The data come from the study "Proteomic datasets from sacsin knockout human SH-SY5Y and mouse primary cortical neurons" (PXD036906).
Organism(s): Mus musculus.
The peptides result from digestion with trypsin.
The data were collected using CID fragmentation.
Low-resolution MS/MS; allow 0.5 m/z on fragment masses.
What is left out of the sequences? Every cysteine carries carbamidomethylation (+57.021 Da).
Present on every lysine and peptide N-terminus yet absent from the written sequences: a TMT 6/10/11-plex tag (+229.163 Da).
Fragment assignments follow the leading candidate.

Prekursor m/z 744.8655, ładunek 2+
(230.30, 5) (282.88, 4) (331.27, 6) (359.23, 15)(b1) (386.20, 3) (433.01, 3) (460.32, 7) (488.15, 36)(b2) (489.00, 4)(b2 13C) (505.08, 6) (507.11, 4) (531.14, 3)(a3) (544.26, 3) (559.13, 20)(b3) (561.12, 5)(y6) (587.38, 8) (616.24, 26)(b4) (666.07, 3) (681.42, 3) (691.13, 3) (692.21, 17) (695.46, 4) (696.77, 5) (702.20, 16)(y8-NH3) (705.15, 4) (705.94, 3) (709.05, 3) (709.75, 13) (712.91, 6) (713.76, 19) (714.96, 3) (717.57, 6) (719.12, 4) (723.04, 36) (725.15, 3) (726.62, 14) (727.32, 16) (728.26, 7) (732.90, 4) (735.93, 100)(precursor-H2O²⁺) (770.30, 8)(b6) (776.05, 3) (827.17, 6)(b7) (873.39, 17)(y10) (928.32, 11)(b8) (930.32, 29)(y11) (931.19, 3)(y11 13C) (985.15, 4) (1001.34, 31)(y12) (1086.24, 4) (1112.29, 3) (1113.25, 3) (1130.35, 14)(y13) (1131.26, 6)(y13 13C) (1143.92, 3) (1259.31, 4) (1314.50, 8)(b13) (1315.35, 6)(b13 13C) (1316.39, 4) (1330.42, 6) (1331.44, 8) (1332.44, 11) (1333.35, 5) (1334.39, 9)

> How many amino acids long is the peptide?
Length: 14 residues.

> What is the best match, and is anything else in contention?
EEAGPGGTGTGGNR
Chance of being right: 99%
Next best: none

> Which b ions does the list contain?
b1, b2, b3, b4, b6, b7, b8 and b13.

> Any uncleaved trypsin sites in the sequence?
Missed sites: 0.

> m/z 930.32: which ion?
The ion y11 gives the peak at m/z 930.32; it corresponds to the last 11 residues (GPGGTGTGGNR), charge 1+.

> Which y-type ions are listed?
y6, y10, y11, y12 and y13.